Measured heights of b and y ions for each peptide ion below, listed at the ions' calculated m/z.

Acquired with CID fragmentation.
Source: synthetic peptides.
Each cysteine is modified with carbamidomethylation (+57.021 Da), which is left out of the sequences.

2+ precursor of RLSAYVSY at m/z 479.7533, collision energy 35
182.08 35 y1
269.11 68 y2
270.19 8 b2
345.70 4 b6(2+)
357.22 5 b3
368.18 10 y3
389.22 21 b7(2+)
428.26 3 b4
531.24 2 y4
591.32 17 b5
689.31 1 y6
690.39 100 b6
777.43 73 b7

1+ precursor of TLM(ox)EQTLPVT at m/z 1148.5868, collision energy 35
491.22 3 b4
619.28 11 b5
658.38 1 y6
720.32 9 b6
787.42 4 y7
833.41 100 b7
930.46 1 b8
1029.53 33 b9

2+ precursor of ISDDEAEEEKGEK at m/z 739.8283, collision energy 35
316.15 4 b3
333.18 18 y3
360.18 2 y6(2+)
424.70 4 y7(2+)
431.18 9 b4
461.27 18 y4
524.74 5 y9(2+)
560.22 5 b5
573.74 5 b10(2+)
582.26 23 y10(2+)
590.31 25 y5
631.26 11 b6
639.77 54 y11(2+)
666.78 39 b12(2+)
683.29 100 y12(2+)
719.36 21 y6
760.30 4 b7
848.40 39 y7
919.44 54 y8
1018.38 7 b9
1048.48 28 y9
1146.48 9 b10
1163.51 9 y10
1203.50 9 b11
1278.53 5 y11
1332.54 21 b12
1365.57 5 y12

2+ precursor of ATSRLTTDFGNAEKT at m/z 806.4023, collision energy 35
248.16 4 y2
377.20 2 y3
416.23 4 b4
448.24 2 y4
497.25 2 b9(2+)
525.76 2 b10(2+)
529.31 9 b5
542.25 4 y10(2+)
562.28 3 y5
582.79 4 b11(2+)
598.79 2 y11(2+)
618.30 20 b12(2+)
619.30 10 y6
630.36 12 b6
676.84 2 y12(2+)
682.83 8 b13(2+)
720.36 9 y13(2+)
731.40 15 b7
746.87 25 b14(2+)
766.37 77 y7
770.88 5 y14(2+)
846.43 100 b8
881.40 5 y8
982.45 5 y9
993.50 22 b9
1050.52 10 b10
1083.50 4 y10
1164.56 16 b11
1196.58 4 y11
1235.60 30 b12
1364.64 63 b13

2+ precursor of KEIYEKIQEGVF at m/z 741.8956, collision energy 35
258.14 5 b2
371.23 13 b3
396.22 2 b6(2+)
410.73 1 y7(2+)
451.22 3 y4
452.76 3 b7(2+)
516.79 7 b8(2+)
534.29 13 b4
556.78 3 y9(2+)
579.28 9 y5
581.31 10 b9(2+)
609.82 12 b10(2+)
613.33 2 y10(2+)
659.36 100 b11(2+)
663.33 33 b5
677.85 4 y11(2+)
692.36 6 y6
791.43 17 b6
820.46 15 y7
904.51 23 b7
949.50 14 y8
1032.57 21 b8
1112.56 18 y9
1161.61 6 b9
1218.64 3 b10
1225.65 17 y10
1317.70 1 b11
1354.69 14 y11

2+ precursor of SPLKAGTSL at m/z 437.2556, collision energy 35
132.10 5 y1
185.09 23 b2
219.13 17 y2
298.18 20 b3
320.18 4 y3
328.19 1 b7(2+)
345.21 22 y7(2+)
371.71 15 b8(2+)
377.20 2 y4
393.74 100 y8(2+)
426.27 15 b4
448.24 12 y5
497.31 5 b5
554.33 5 b6
576.34 46 y6
655.38 19 b7
689.42 78 y7
742.41 27 b8
786.47 2 y8

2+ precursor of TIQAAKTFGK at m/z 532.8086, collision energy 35
204.13 6 y2
215.14 23 b2
326.19 1 y6(2+)
343.20 14 b3
351.20 7 y3
357.71 2 b7(2+)
361.71 1 y7(2+)
414.23 7 b4
425.74 100 y8(2+)
431.25 1 b8(2+)
452.25 23 y4
459.76 4 b9(2+)
482.28 12 y9(2+)
485.27 7 b5
580.35 17 y5
613.37 2 b6
651.38 36 y6
714.41 5 b7
722.42 73 y7
850.48 83 y8
861.48 4 b8
918.50 12 b9

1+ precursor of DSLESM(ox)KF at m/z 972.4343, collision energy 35
294.18 13 y2
316.15 5 b3
441.22 23 y3
445.19 16 b4
528.25 63 y4
532.22 19 b5
657.29 27 y5
679.26 35 b6
770.38 30 y6
807.36 33 b7
857.41 100 y7

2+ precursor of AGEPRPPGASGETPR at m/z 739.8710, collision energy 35
272.17 1 y2
373.22 6 y3
484.74 9 y10(2+)
511.26 7 b5
559.28 1 y5
608.32 1 b6
611.32 100 y12(2+)
646.32 2 y6
675.84 3 y13(2+)
704.35 2 y14(2+)
717.35 14 y7
774.37 2 y8
833.43 1 b9
871.43 2 y9
968.48 25 y10
1106.52 10 b12
1207.57 4 b13

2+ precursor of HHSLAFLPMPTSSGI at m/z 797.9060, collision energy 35
275.13 4 b2
517.77 4 b9(2+)
546.28 8 b5
561.29 73 y6
566.29 2 b10(2+)
616.82 8 b11(2+)
660.33 6 b12(2+)
692.33 8 y7
693.35 48 b6
703.85 17 b13(2+)
732.36 100 b14(2+)
789.38 73 y8
806.43 54 b7
902.47 44 y9
903.48 19 b8
1034.52 88 b9
1049.53 8 y10
1120.57 6 y11
1232.62 6 b11
1233.65 4 y12
1320.69 2 y13

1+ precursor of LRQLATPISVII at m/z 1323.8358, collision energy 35
582.37 2 b5
641.42 4 y6
683.42 3 b6
893.56 3 b8
980.59 3 b9
1079.66 10 b10
1192.74 21 b11
1210.75 100 y11

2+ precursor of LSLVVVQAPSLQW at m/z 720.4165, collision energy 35
205.10 2 y1
314.21 2 b3
333.16 6 y2
413.28 14 b4
512.34 46 b5
533.27 2 y4
611.41 47 b6
630.32 85 y5
701.36 100 y6
739.47 56 b7
810.51 56 b8
829.42 72 y7
907.56 2 b9
928.49 92 y8
994.59 3 b10
1027.56 24 y9
1107.68 16 b11
1126.63 3 y10
1235.74 32 b12